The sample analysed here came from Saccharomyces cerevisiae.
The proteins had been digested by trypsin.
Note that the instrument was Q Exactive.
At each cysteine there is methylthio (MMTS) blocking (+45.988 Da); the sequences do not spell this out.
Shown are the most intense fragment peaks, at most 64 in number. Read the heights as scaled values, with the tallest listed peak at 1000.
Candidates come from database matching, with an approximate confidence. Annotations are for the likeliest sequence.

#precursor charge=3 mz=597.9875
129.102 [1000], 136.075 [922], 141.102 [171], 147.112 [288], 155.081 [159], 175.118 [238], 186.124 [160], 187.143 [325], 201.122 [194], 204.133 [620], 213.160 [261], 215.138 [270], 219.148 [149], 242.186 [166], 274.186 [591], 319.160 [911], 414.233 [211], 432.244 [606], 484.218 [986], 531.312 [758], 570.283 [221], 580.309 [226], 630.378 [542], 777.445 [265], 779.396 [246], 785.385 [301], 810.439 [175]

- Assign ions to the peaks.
  129.102 y(1)-H2O; 147.112 y(1); 186.124 y(2)-H2O; 204.133 y(2); 242.186 b(2); 319.160 y(3); 414.233 y(4)-H2O; 432.244 y(4); 531.312 y(5); 630.378 y(6); 777.445 y(7)

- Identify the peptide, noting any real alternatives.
  1. LKNNEVSTEFVVIN(deam)GK, very strong

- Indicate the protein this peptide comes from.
  Chitin synthase 3 (CHS3, P29465), residues 235 to 250.

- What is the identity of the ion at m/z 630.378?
  The signal at m/z 630.378 is annotated y(6): the last 6 residues (VVINGK), charge 1+.

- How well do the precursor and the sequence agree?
  m/z (calc) = 597.9878; error = -0.4 ppm.